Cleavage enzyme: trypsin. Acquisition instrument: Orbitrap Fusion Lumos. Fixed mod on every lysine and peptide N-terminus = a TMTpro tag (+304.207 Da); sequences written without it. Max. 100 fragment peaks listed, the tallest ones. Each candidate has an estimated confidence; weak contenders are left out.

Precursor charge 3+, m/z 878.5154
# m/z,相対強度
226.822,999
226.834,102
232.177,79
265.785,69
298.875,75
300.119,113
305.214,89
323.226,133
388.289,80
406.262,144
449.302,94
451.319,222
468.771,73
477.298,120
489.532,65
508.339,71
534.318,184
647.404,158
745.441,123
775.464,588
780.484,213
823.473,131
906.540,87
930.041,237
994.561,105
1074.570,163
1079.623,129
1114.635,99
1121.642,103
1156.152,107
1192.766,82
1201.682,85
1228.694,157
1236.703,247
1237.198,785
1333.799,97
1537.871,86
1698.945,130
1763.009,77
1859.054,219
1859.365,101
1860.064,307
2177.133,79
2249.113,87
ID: TAGLQPSDLIIVAARPSMGK (high)
Chemical formula: C104[13C]14H203N27[15N]4O33S
Calculated monoisotopic mass: 2632.5231 Da
Matched intensity: 45%
Bonds covered: 11 of 19
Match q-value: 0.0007
Observed mass: 2632.524 Da
Marked peaks:
y1 451.319
y2 508.339
y5 823.473
y8 1121.642
y10 1333.799
y12++ 780.484
y15 1859.054
y15++ 930.041
y19++ 1114.635
b1 406.262
b2 477.298
b3 534.318
b4 647.404
b5 775.464
b8 1074.570
a2 449.302
int. PSD 300.119
tag ion 305.214
y15 isotope 1860.064